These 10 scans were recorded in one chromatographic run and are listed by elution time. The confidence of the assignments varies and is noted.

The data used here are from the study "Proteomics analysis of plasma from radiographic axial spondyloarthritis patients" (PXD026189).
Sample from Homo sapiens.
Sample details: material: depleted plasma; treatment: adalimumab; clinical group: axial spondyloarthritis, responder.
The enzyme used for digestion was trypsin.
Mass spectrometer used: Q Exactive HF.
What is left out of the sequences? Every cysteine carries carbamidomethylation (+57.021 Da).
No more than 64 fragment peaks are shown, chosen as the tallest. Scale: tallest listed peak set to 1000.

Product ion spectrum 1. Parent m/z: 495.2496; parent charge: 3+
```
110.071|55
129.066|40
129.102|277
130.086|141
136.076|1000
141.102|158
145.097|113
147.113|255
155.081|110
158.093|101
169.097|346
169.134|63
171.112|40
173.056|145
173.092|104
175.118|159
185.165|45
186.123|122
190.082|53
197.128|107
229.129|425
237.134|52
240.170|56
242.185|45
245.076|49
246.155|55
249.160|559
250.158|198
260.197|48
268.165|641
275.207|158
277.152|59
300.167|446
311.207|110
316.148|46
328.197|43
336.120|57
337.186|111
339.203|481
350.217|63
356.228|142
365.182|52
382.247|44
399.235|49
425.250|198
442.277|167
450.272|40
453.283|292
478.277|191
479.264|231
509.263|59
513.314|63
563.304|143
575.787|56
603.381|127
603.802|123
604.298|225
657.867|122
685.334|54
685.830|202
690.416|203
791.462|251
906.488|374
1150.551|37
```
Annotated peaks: 147.113 = y1, 275.207 = y2, 603.381 = y5, 690.416 = y6, 791.462 = y7, 906.488 = y8, 603.802 = y11^2+, 685.334 = y12^2+, 277.152 = b2, 129.102 = y1-H2O, 130.086 = y1-NH3, 509.263 = y9-NH3^2+, 249.160 = a2, 336.120 = internal YGN[Deamidated], 136.076 = immonium Y, 604.298 = y11^2+ iso1, 685.830 = y12^2+ iso1
Candidates, best first:
  IYGN[Deamidated]QDTSSQLKK as its M+1 isotope (low, 50%)
  IYGN[Deamidated]Q[Deamidated]DTSSQLKK (very low, 30%)
  IYGNQ[Deamidated]DTSSQLKK as its M+1 isotope (very low, 10%)
Precursor neutral mass: 1482.727 Da (M+1 peak)

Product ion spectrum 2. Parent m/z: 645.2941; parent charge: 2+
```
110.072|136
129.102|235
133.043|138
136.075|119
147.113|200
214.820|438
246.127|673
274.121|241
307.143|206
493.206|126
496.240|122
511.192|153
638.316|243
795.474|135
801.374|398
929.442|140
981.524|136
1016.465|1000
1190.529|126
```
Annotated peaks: 496.240 = y4, 638.316 = y6, 801.374 = y7, 929.442 = y8, 1016.465 = y9, 274.121 = b2, 246.127 = a2, 133.043 = immonium C(cam), 136.075 = immonium Y
Candidates, best first:
  ICSQYAAYGKE (very high, 99%)
Precursor mass error: -1.7 ppm
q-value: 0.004
Precursor neutral mass: 1288.574 Da
Stretches of unproven order: I1-C2, Y8-E11

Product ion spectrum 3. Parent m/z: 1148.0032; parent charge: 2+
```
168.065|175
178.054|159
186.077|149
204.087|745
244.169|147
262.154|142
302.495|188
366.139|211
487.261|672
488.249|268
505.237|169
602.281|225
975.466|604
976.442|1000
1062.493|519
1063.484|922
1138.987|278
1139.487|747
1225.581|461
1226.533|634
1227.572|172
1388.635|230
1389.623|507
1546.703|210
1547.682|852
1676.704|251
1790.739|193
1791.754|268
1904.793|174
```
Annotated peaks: 262.154 = y2, 487.261 = y4, 602.281 = y5, 976.442 = y8, 1063.484 = y9, 1226.533 = y10, 1389.623 = y11, 1547.682 = y13, 1676.704 = y14, 1790.739 = y15, 1904.793 = y16, 505.237 = b4, 1138.987 = prec-H2O^2+, 1139.487 = prec-NH3^2+, 1791.754 = y15 iso1
Candidates, best first:
  FN[Deamidated]KNNEGTYYSPNYN[Deamidated]PQSR (moderate, 70%)
  FN[Deamidated]KNNEGTYYSPNYNPQ[Deamidated]SR (very low, 20%)
Precursor neutral mass: 2293.992 Da

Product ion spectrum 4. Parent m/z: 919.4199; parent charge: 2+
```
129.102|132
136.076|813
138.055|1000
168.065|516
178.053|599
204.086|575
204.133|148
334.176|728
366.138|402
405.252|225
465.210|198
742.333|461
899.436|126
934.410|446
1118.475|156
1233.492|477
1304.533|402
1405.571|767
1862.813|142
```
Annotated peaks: 204.133 = y2, 465.210 = y4, 1118.475 = y11, 1233.492 = y12, 1304.533 = y13, 1405.571 = y14, 334.176 = b3, 129.102 = y1-H2O, 136.076 = immonium Y
Candidates, best first:
  LGYVTADGETSGSITCGK and a sodium ion in place of a proton (+21.982 Da), position not fixed by the fragments (low, 40%)
Precursor neutral mass: 1836.825 Da

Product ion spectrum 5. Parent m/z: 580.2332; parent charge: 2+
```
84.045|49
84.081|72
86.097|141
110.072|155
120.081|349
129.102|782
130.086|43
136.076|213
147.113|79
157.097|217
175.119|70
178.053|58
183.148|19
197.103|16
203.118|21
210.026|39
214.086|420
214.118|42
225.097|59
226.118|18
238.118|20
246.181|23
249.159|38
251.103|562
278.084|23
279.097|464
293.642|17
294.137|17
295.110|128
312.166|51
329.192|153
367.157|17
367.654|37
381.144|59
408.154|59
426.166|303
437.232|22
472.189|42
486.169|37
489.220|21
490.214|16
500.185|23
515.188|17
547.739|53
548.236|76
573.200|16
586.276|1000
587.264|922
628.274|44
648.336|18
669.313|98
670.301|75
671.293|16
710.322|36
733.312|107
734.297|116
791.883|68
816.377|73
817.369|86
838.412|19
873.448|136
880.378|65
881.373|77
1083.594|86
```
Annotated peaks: 175.119 = y1, 329.192 = y3, 489.220 = y4, 586.276 = y5, 293.642 = y5^2+, 733.312 = y6, 367.157 = y6^2+, 880.378 = y7, 279.097 = b2, 426.166 = b3, 573.200 = b4, 312.166 = y3-NH3, 669.313 = y6-CH4SO, 816.377 = y7-CH4SO, 408.154 = b3-H2O, 251.103 = a2, 547.739 = prec-CH4SO^2+, 295.110 = internal FM[Oxidation], 120.081 = immonium F, 136.076 = immonium Y, 548.236 = prec-CH4SO^2+ iso1
Candidates, best first:
  DYFM[Oxidation]PCPGR as its M+1 isotope (low, 60%)
Precursor neutral mass: 1158.452 Da (M+1 peak)

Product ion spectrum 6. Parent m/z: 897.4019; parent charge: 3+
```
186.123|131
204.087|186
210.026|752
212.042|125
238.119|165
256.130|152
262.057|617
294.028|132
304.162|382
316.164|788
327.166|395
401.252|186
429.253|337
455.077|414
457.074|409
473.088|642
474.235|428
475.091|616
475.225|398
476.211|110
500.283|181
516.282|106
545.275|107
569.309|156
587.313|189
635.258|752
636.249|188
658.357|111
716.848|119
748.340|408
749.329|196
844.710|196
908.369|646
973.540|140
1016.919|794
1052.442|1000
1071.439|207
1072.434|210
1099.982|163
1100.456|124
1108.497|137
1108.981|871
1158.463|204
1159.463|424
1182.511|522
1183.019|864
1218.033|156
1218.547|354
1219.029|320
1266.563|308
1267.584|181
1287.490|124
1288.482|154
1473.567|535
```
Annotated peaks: 304.162 = y2, 475.225 = y4, 238.119 = y4^2+, 635.258 = y5, 748.340 = y6, 908.369 = y7, 1071.439 = y8, 1158.463 = y9, 1287.490 = y10, 1473.567 = y12, 1016.919 = y17^2+, 1052.442 = y18^2+, 1108.981 = y19^2+, 1182.511 = y20^2+, 1218.033 = y21^2+, 1266.563 = y22^2+, 844.710 = y22^3+, 256.130 = b3, 327.166 = b4, 474.235 = b5, 587.313 = b6, 658.357 = b7, 1108.497 = b20^2+, 1100.456 = y19-NH3^2+, 569.309 = b6-H2O, 1099.982 = b20-NH3^2+, 186.123 = internal KG, 316.164 = internal PAF, 500.283 = internal PAFLA, 1072.434 = y8 iso1, 1183.019 = y20^2+ iso1, 1288.482 = y10 iso1
Candidates, best first:
  ASPAFLASQ[Deamidated]NTKGEESYCICGNER (low, 50%)
  ASPAFLASQN[Deamidated]TKGEESYCICGNER (low, 45%)
Precursor neutral mass: 2689.184 Da

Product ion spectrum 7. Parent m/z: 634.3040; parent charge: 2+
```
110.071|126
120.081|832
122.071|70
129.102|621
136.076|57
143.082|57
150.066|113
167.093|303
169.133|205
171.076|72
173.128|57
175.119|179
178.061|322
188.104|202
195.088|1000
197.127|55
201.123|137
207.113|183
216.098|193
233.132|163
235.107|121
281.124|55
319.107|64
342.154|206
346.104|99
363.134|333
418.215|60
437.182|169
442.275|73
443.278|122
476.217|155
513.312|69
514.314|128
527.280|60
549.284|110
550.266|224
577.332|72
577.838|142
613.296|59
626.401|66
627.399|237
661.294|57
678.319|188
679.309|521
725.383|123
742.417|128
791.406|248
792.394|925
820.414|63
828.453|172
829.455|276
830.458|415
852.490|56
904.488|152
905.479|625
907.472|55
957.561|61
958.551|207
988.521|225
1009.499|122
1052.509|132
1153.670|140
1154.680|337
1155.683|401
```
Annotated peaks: none
Candidates, best first: unidentified
Precursor neutral mass: 1266.593 Da

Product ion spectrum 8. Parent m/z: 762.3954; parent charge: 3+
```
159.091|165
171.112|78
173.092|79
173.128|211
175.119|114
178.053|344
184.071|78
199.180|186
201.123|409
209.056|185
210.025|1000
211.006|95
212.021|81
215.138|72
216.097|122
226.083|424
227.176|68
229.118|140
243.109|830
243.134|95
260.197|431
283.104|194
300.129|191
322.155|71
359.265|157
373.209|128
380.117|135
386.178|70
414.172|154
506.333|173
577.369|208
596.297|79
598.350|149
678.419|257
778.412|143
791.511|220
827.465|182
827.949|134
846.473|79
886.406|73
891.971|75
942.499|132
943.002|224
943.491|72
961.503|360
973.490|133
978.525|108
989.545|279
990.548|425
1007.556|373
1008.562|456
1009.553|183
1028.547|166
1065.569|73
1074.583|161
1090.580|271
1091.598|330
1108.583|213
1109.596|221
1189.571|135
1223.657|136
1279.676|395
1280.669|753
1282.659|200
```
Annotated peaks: 175.119 = y1, 778.412 = y13^2+, 827.949 = y14^2+, 943.002 = y16^2+, 978.525 = y17^2+, 229.118 = b2, 201.123 = a2, 159.091 = immonium W
Candidates, best first:
  DLTATEVQ[Deamidated]SETALLTWRPPR (low, 50%)
  DLTATEVQSETALLTWRPPR as its M+1 isotope (very low, 10%)
Precursor neutral mass: 2284.164 Da

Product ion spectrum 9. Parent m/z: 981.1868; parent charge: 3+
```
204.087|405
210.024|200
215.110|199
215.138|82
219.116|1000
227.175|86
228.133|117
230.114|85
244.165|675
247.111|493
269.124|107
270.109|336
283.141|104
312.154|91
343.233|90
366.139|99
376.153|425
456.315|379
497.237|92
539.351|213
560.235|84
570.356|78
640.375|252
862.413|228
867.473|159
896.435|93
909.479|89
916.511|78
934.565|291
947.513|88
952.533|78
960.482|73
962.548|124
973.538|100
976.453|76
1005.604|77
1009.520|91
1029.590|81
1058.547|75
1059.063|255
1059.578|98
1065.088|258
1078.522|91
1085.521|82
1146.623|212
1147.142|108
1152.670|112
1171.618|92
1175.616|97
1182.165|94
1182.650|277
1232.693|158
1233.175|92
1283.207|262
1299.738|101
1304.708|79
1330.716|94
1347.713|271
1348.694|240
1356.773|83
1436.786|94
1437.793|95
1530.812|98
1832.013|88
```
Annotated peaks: 456.315 = y4, 570.356 = y5, 947.513 = y8, 1175.616 = y10, 1832.013 = y16, 916.511 = y16^2+, 1029.590 = y18^2+, 1065.088 = y19^2+, 1146.623 = y20^2+, 1182.165 = y21^2+, 1232.693 = y22^2+, 1283.207 = y23^2+, 1347.713 = y24^2+, 247.111 = b2, 376.153 = b3, 312.154 = b3-CH4SO, 560.235 = b5-H2O, 219.116 = a2
Candidates, best first:
  M[Oxidation]VETTAYALLTSLNLKDIN[Deamidated]YVNPVIK as its M+1 isotope (moderate, 80%)
Precursor neutral mass: 2940.539 Da (M+1 peak)

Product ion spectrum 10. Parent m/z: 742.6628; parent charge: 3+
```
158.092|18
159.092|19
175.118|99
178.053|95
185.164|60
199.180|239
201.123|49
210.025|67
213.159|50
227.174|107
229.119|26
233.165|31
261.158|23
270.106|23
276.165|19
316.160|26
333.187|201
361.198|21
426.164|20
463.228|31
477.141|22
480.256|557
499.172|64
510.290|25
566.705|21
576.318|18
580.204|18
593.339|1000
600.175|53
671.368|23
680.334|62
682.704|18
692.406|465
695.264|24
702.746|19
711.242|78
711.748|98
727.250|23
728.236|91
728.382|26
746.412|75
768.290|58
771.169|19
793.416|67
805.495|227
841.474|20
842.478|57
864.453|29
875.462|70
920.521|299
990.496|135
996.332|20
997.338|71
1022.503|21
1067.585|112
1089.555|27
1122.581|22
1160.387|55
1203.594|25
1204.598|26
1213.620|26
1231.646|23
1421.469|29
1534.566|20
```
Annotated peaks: 175.118 = y1, 276.165 = y2, 333.187 = y3, 480.256 = y4, 593.339 = y5, 692.406 = y6, 805.495 = y7, 920.521 = y8, 1067.585 = y9, 227.174 = b2, 711.242 = b6, 996.332 = b9, 1421.469 = b12, 1534.566 = b13, 158.092 = y1-NH3, 316.160 = y3-NH3, 463.228 = y4-NH3, 576.318 = y5-NH3, 1213.620 = y10-NH3, 199.180 = a2, 185.164 = internal LV-CO, 201.123 = internal DL-CO, 213.159 = internal LV, 229.119 = internal DL, 233.165 = internal LF-CO, 261.158 = internal LF, 426.164 = internal DYF
Candidates, best first:
  ILGDMQP[Oxidation]GDYFDLVLFGTR + an iron(III) ion in place of three protons (+52.911 Da) (site open) (low, 45%)
  ILGDM[Oxidation]QPGDYFDLVLFGTR + an iron(III) ion in place of three protons (+52.911 Da) (site open) (low, 45%)
Precursor neutral mass: 2224.967 Da